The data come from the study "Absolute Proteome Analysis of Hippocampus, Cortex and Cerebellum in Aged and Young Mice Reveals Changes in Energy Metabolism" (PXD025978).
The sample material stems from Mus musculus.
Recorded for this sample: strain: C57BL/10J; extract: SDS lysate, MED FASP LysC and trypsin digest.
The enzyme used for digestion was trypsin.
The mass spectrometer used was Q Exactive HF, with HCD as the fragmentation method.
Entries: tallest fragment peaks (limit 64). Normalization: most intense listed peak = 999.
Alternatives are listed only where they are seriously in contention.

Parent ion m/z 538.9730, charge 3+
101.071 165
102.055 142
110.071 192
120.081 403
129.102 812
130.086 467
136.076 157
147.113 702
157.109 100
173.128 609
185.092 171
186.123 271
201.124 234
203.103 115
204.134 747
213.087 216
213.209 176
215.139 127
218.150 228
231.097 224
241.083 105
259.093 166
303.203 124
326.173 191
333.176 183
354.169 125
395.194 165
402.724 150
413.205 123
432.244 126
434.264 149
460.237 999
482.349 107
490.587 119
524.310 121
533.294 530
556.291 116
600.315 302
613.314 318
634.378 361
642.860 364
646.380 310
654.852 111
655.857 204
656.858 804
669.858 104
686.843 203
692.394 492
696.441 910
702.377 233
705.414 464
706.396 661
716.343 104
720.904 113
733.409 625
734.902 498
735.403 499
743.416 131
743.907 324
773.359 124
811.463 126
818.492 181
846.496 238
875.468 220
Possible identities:
#1 RIVLVDDRECLVGK 99%
Modifications: none
Chemical formula: C69H123N21O21S
Precursor error: +3.0 ppm
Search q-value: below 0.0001
Source protein: Phosphoribosylformylglycinamidine synthase (Pfas, Q5SUR0)
Residues the ladder does not order: R1-L4, V5-D6, R8-C10
What each peak is: 147.113 y1+, 204.134 y2+, 303.203 y3+, 402.724 y7++, 460.237 y8++, 482.349 b4+, 696.441 b6+, 811.463 b7+, 600.315 b10++, 656.858 b11++, 706.396 b12++, 734.902 b13++, 129.102 y1-H2O+, 130.086 y1-NH3+, 186.123 y2-H2O+, 720.904 y13-H2O++, 533.294 parent-NH3+++, 102.055 imm E, 735.403 b13++ isotope